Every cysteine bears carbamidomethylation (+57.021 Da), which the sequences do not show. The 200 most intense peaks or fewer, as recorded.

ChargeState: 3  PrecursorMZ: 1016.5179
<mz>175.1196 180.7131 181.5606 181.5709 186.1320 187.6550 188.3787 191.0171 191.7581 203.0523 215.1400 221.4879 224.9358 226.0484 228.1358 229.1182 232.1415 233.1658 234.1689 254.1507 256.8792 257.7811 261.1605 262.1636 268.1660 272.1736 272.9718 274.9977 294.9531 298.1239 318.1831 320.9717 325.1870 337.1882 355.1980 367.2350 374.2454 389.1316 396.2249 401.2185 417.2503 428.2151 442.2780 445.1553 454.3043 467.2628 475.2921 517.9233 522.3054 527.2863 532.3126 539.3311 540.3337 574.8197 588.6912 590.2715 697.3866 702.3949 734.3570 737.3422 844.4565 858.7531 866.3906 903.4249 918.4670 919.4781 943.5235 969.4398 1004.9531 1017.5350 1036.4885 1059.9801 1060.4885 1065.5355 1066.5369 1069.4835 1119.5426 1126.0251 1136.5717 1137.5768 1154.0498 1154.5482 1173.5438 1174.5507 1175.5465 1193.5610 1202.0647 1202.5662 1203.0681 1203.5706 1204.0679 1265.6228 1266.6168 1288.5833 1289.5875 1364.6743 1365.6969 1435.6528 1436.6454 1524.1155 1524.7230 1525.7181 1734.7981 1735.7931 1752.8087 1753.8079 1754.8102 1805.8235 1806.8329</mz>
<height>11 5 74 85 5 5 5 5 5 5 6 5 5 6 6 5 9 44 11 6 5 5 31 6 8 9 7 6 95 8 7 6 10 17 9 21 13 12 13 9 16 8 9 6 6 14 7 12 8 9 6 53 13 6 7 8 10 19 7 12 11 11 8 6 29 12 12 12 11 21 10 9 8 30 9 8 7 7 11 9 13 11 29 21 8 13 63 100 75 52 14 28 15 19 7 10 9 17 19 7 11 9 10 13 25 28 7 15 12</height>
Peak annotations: y(20)^2+ isotope (1202.5662), y(20)^2+ 2nd isotope (1203.0681), y(20)^2+ (1202.0647), y(20)^2+ 3rd isotope (1203.5706), a(2) (233.1658), b(2) (261.1605), y(9) (1173.5438), y(9) isotope (1174.5507), y(11) isotope (1436.6454), y(10) (1288.5833), y(11) (1435.6528), y(14) (1805.8235), int PGLQA (467.2628), y(13) isotope (1735.7931), int PGLQ (396.2249), y(20)-NH3^2+ (1193.5610), b(3) (374.2454), y(14) isotope (1806.8329), y(6) (737.3422), y(1) (175.1196), a(2) isotope (234.1689), int K[Acetyl]PG (325.1870), y(13) (1734.7981), y(8) (1036.4885), y(17)-NH3^2+ (1059.9801), y(2) (272.1736), y(7) (866.3906), y(17)-NH3^2+ isotope (1060.4885), y(9) 2nd isotope (1175.5465), y(5) (590.2715), int PGL (268.1660), b(4) (475.2921), y(10) isotope (1289.5875), y(14)^2+ (903.4249), b(2) isotope (262.1636)
Ranked matches:
1) FILTK[Acetyl]PGLQAMAEK[Acetyl]FDHK[Acetyl]EFGTCPR, probability 90%
PTMs: acetylation on K5, acetylation on K14 and acetylation on K18; Cleavages seen: 15 of 24; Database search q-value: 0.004; Source protein: Casein kinase II subunit beta (CKB1, P43639); Taxon: Saccharomyces cerevisiae; Residues the ladder does not order: F1-I2, P6-M11, E13-K14, G21-C23

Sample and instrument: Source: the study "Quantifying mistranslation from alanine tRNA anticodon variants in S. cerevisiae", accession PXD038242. The sample derives from Saccharomyces cerevisiae. Sample conditions: material: cells; medium: medium lacking leucine and uracil. Proteins were cut into peptides with trypsin. These are HCD spectra acquired on Orbitrap Eclipse.